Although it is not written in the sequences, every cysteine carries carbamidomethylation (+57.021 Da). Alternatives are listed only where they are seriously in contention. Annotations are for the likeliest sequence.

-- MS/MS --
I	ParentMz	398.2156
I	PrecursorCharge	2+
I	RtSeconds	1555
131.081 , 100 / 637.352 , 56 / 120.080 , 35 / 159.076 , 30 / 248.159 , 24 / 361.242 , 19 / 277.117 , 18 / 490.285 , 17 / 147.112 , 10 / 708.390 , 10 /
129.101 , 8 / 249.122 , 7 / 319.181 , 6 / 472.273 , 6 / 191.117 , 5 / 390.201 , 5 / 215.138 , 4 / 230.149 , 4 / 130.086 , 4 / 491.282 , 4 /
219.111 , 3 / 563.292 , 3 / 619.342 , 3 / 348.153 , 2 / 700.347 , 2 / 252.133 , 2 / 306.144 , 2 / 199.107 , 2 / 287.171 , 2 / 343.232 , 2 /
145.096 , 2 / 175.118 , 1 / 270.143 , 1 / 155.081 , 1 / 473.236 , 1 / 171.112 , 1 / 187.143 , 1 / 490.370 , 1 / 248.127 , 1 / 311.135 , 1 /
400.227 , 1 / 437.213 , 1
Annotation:
m/z 147.112: y1 +K
m/z 248.159: y2 +T
m/z 361.242: y3 +L
m/z 490.285: y4 +E
m/z 637.352: y5 +F
m/z 319.181: y5^2+
m/z 708.390: y6 +A
m/z 159.076: b2 +SA
m/z 306.144: b3 +F
m/z 129.101: y1-18
m/z 130.086: y1-17
m/z 230.149: y2-18
m/z 343.232: y3-18
m/z 472.273: y4-18
m/z 619.342: y5-18
m/z 131.081: a2
m/z 187.143: int. LT-28
m/z 191.117: int. AF-28
m/z 215.138: int. LT
m/z 219.111: int. AF
m/z 249.122: int. FE-28
m/z 277.117: int. FE
m/z 348.153: int. AFE
m/z 390.201: int. FEL
m/z 120.080: imm. F
Best candidate: SAFELTK, 0.99
Formula: C36H58N8O12
Matched intensity: 93%
Bonds covered: 6 of 6
From protein: DeHydrogenases, Short chain (dhs-13, O16619)
Taxon: Caenorhabditis elegans
Neutral mass: 794.417 Da
Residues whose order the peaks leave open: none

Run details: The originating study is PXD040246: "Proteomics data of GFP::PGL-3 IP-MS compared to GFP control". The sample was obtained from Caenorhabditis elegans. Sample conditions: material: embryos; treatment: heat stress (26 °C); extract: GFP-Trap immunoprecipitation. Digestion was done with trypsin. Recorded with HCD fragmentation (instrument: Orbitrap Exploris 480).